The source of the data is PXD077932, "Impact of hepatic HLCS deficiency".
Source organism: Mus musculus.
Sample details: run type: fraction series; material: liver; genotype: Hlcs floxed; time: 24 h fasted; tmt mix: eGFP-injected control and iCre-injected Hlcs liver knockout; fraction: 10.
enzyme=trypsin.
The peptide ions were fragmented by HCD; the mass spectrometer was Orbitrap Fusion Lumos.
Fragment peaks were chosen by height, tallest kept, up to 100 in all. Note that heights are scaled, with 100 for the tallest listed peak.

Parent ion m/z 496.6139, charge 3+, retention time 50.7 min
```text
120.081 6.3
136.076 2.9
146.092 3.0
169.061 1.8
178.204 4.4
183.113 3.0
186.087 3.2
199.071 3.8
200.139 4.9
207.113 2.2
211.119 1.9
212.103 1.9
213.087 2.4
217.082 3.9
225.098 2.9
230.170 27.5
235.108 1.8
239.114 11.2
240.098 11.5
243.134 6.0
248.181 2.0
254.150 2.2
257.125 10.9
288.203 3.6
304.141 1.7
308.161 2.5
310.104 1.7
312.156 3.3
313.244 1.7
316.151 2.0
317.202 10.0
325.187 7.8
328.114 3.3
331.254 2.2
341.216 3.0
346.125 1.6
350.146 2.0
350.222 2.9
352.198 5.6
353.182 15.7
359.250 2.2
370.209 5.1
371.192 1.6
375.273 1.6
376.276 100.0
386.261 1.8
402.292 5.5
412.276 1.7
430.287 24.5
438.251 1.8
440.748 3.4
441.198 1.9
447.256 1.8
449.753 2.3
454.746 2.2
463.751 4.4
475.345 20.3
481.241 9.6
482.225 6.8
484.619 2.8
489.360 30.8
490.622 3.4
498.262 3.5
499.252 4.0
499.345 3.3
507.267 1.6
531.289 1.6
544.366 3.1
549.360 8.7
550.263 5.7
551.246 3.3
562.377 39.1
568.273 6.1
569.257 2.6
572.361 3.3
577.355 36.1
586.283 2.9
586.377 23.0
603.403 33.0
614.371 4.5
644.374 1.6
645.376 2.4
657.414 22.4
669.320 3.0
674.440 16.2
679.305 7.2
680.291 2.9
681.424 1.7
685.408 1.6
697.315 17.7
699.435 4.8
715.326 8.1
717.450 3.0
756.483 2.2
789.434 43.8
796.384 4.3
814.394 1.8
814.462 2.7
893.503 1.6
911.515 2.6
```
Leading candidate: QQIESEVANLK(+229.16) (confident)
Error: +0.3 ppm
Matched intensity: 53%
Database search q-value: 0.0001
Protein: COP9 signalosome complex subunit 7a (Cops7a, Q9CZ04)
Position in protein: 207-217
Organism: Mus musculus
Stretches of unproven order: none
Labelled peaks:
int(AN) 186.087
int(ES-H2O) 199.071
int(ES) 217.082
cleaved tag 230.170
b2-H2O 239.114
b2-NH3 240.098
int(IE) 243.134
b2 257.125
int(SEV) 316.151
int(ESE-H2O) 328.114
int(ESE) 346.125
b3-H2O 352.198
b3-NH3 353.182
y1-NH3 359.250
b3 370.209
int(QIE) 371.192
y1 376.276
b4-H2O 481.241
b4-NH3 482.225
y2 489.360
b4 499.252
b5-H2O 568.273
b5-NH3 569.257
b5 586.283
y3-NH3 586.377
y3 603.403
y4-NH3 657.414
y4 674.440
b6-H2O 697.315
b6 715.326
y5-NH3 756.483
b7-H2O 796.384
b7 814.394